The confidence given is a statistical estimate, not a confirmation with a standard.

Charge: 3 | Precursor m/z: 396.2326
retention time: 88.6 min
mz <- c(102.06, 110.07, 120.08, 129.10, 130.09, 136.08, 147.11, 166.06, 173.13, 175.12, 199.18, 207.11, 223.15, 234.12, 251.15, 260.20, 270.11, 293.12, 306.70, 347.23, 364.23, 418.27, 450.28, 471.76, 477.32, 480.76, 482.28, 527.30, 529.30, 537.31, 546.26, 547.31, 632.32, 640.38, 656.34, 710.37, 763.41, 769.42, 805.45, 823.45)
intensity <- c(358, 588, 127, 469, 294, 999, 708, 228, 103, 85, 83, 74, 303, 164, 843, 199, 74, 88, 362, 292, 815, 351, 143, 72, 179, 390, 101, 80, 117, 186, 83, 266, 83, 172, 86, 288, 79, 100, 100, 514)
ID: LLHLYEASLK
Chance of being right: 99%
Mods: none
Precursor error: +0.2 ppm
Bond coverage: 9 of 9
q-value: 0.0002
Measured neutral mass: 1185.676 Da
Order not fixed by the main ion series: none
Peaks accounted for:
102.06  imm E
110.07  imm H
129.10  y1-H2O
130.09  y1-NH3
136.08  imm Y
147.11  y1
199.18  a2
223.15  internal LH-CO
251.15  internal LH
260.20  y2
293.12  internal YE
347.23  y3
364.23  b3
418.27  y4
471.76  y8-H2O^2
477.32  b4
480.76  y8^2
527.30  internal LHLY
529.30  y5-H2O
537.31  y9^2
547.31  y5
640.38  b5
710.37  y6
769.42  b6
805.45  y7-H2O
823.45  y7

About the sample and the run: The sample derives from Saccharomyces cerevisiae. The digesting enzyme was trypsin. Spectrometer: Orbitrap Exploris 480.